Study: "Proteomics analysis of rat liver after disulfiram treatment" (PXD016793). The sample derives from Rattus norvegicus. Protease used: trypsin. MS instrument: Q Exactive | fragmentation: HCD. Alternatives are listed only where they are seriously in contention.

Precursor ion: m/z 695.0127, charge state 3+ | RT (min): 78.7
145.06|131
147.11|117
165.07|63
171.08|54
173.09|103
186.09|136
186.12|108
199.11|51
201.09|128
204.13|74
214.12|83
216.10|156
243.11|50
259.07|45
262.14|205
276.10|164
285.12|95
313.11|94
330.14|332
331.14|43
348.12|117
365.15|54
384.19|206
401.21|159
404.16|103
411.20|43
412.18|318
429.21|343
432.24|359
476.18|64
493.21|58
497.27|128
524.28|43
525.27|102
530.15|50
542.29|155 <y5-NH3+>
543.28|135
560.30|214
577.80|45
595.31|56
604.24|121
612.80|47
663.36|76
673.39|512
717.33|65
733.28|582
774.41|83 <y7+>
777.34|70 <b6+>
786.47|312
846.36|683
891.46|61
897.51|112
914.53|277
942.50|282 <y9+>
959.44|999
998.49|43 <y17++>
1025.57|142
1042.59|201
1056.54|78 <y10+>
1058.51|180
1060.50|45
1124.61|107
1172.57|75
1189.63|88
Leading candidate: SDKW[Dioxidation]IDIHNPATNEVVGR
Certainty: doubtful